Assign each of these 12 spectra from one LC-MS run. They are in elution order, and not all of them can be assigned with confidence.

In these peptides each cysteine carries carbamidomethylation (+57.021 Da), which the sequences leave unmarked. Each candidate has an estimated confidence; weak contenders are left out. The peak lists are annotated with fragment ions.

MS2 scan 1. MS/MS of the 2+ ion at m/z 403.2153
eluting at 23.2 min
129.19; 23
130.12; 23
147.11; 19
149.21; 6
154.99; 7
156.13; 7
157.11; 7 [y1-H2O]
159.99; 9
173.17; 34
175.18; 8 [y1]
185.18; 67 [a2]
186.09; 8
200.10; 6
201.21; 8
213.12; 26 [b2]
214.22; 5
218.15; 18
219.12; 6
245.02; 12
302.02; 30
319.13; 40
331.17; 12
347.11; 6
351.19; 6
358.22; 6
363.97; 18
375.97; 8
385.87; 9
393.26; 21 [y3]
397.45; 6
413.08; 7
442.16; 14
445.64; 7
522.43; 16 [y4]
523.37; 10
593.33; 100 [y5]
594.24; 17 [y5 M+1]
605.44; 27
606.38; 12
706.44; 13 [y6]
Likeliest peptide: VLAEMSR
Confidence: 0.95
Mods: none
Monoisotopic mass: 804.4164 Da
Share of listed intensity explained: 40%
Precursor neutral mass: 804.416 Da
Order not fixed by the main ion series: M5-S6

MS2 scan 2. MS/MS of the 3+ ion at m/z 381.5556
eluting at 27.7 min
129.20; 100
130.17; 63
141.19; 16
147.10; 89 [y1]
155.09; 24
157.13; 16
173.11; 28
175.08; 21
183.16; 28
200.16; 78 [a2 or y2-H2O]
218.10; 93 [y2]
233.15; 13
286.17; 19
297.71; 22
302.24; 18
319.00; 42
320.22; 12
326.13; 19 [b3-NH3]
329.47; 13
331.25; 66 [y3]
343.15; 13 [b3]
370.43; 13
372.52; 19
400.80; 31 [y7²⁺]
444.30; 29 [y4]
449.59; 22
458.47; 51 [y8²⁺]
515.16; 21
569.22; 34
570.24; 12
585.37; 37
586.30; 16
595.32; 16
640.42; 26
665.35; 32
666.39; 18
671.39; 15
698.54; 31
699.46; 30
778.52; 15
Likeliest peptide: NLDREAIIAK
Confidence: 0.98
Mods: none
Monoisotopic mass: 1141.6455 Da
Share of listed intensity explained: 37%
Precursor neutral mass: 1141.645 Da
Order not fixed by the main ion series: N1-L2, R4-A6

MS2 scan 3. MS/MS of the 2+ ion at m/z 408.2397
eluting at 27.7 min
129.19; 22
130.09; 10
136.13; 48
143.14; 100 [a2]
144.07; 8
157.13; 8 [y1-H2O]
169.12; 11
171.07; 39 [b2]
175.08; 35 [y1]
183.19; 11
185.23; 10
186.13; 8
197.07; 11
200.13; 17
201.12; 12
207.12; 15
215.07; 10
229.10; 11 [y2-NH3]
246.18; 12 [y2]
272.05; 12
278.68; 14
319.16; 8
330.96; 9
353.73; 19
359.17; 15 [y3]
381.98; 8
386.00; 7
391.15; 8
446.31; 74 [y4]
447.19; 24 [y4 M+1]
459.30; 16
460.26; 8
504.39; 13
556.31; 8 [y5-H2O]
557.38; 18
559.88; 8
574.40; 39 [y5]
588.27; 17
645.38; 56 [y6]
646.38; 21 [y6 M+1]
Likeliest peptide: GLAQSLAR
Confidence: 0.95
Mods: none
Monoisotopic mass: 814.4661 Da
Share of listed intensity explained: 55%
Precursor neutral mass: 814.465 Da
Order not fixed by the main ion series: G1-L2

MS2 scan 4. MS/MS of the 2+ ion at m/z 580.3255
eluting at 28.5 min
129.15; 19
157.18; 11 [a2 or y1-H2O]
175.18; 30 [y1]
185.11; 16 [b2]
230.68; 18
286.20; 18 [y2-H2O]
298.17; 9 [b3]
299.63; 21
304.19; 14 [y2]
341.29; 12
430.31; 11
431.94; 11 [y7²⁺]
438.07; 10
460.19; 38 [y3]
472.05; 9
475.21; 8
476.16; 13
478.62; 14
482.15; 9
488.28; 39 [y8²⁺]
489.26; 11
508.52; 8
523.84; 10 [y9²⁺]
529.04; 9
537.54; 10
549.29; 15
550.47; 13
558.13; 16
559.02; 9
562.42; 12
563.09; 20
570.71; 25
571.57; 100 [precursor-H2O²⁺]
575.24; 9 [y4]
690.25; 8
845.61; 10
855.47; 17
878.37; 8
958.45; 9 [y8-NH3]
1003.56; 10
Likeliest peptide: LALTSVDRER
Confidence: 0.98
Mods: none
Monoisotopic mass: 1158.6357 Da
Share of listed intensity explained: 47%
Precursor neutral mass: 1158.636 Da
Order not fixed by the main ion series: T4-V6

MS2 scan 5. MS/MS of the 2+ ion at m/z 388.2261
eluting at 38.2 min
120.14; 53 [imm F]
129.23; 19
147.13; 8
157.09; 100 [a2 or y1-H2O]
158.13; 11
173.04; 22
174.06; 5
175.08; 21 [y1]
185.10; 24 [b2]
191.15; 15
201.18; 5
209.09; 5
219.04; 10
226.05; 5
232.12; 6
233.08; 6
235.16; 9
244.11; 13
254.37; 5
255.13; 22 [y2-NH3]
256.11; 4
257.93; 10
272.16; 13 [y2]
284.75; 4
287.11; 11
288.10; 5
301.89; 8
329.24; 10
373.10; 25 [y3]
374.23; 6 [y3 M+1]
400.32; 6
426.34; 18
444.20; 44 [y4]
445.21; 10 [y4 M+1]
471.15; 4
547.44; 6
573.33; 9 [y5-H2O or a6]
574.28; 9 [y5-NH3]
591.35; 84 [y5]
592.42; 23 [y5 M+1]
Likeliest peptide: ALFATPR
Confidence: 0.90
Mods: none
Monoisotopic mass: 774.4388 Da
Share of listed intensity explained: 66%
Precursor neutral mass: 774.438 Da
Order not fixed by the main ion series: A1-L2

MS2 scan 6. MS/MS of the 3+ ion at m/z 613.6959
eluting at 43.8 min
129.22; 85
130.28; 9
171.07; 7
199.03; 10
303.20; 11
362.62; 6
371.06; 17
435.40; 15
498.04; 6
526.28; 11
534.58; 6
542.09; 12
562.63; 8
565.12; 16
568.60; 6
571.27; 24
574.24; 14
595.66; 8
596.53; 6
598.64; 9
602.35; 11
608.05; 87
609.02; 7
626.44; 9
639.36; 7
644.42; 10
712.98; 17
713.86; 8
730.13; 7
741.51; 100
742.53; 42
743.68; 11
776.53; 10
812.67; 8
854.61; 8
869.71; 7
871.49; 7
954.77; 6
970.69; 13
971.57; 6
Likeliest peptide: no reliable match
Precursor neutral mass: 1838.066 Da

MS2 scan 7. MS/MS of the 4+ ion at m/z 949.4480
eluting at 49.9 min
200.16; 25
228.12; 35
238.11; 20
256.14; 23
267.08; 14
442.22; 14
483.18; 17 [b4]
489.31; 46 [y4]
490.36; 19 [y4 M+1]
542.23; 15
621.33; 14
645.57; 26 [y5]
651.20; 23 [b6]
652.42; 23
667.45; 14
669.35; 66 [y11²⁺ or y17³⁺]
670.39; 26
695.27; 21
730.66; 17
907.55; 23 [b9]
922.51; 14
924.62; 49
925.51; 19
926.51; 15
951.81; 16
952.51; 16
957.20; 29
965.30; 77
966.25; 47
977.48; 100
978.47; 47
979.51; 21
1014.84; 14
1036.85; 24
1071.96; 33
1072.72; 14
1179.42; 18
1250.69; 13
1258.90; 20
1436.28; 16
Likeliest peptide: TEHDPANAAADANGNVKLPNVNMLVEM[+15.9949]ADMREANR
Confidence: 0.55
Alternatives: TEHDPANAAADANGNVKLPNVNMLVEMADM[+15.9949]REANR, 0.15; TEHDPANAAADANGNVKLPNVNM[+15.9949]LVEMADMREANR, 0.05
Localization is not certain.
Precursor neutral mass: 3793.763 Da

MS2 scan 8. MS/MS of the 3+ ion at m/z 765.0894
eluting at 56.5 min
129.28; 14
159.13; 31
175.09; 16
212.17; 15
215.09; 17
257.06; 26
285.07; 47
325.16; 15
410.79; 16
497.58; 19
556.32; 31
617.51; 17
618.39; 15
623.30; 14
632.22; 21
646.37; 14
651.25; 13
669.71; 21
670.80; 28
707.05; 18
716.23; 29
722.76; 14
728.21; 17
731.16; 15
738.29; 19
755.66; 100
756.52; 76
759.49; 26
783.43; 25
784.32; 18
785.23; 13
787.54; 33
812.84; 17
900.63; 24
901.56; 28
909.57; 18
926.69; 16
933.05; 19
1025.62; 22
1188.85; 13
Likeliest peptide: unknown
Precursor neutral mass: 2292.246 Da

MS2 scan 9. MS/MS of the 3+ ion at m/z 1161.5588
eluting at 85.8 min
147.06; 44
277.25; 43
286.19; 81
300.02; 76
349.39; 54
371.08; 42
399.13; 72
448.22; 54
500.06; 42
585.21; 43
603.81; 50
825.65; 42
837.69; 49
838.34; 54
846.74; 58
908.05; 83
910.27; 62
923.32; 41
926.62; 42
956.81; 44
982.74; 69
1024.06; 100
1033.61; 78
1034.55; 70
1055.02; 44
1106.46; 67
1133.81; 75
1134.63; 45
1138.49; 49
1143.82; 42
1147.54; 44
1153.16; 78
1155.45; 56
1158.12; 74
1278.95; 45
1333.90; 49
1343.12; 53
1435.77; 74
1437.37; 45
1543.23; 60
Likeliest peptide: unidentified
Precursor neutral mass: 3481.655 Da

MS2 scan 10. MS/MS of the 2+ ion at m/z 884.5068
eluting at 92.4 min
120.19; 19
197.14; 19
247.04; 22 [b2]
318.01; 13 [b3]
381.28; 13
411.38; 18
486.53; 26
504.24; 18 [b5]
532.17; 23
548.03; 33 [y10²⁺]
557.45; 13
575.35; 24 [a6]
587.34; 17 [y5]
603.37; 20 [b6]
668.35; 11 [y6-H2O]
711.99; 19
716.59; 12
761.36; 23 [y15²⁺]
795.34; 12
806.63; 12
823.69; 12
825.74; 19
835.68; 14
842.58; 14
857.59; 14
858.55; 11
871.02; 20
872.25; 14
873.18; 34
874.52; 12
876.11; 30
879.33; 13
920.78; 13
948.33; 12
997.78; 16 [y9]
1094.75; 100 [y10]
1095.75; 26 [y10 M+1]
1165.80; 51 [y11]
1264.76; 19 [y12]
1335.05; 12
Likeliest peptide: FVAEGVAPPLTVALLDR
Confidence: 0.90
Mods: none
Monoisotopic mass: 1766.9931 Da
Share of listed intensity explained: 48%
Precursor neutral mass: 1766.999 Da
Order not fixed by the main ion series: F1-V2, E4-G5, P9-V12, A13-R17

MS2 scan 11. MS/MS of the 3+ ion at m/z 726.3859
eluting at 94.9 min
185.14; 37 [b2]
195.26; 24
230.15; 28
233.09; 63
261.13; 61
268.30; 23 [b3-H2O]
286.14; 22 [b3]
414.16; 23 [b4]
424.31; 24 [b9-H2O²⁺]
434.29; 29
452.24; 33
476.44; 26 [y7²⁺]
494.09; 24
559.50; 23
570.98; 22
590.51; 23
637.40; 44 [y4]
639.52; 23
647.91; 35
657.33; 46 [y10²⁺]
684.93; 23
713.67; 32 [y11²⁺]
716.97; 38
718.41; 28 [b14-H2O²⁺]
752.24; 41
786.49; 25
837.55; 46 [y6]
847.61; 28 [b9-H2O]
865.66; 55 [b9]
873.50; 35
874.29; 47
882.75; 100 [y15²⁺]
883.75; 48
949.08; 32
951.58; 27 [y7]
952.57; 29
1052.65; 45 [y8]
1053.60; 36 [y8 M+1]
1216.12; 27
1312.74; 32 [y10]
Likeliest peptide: IATQPPGSIPYTNLSYWLR
Confidence: 0.98
Mods: none
Monoisotopic mass: 2176.1317 Da
Share of listed intensity explained: 48%
Precursor neutral mass: 2176.136 Da
Order not fixed by the main ion series: I1-A2, P5-S8, P10-Y11, L14-S15, Y16-R19

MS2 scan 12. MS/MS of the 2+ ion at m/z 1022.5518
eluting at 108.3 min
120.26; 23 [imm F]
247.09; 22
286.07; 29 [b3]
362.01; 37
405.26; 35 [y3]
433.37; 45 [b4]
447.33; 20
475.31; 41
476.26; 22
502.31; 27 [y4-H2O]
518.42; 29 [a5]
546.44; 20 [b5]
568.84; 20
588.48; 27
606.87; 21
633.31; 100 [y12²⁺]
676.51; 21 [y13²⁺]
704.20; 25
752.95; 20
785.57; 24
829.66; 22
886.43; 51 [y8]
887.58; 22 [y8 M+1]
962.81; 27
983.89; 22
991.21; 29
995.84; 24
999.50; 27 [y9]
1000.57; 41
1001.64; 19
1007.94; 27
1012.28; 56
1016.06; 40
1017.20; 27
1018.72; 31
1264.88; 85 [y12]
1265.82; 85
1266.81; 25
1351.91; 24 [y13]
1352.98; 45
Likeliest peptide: ADVFLFSPPAIPVIGDVMR
Confidence: 0.90
Mods: none
Monoisotopic mass: 2043.0863 Da
Share of listed intensity explained: 40%
Precursor neutral mass: 2043.089 Da
Order not fixed by the main ion series: A1-V3, P8-A10, P12-D16, V17-R19

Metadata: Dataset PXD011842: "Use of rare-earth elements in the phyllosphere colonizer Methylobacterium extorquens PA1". The sample was sourced from Methylorubrum extorquens PA1. Recorded for this sample: strain: PA1; material: bacterial cells; setting: in planta (Arabidopsis thaliana phyllosphere). Enzyme used for proteolysis: trypsin. MS instrument: Orbitrap Fusion | fragmentation: HCD. The fragment scans are low resolution (about ±0.5 m/z).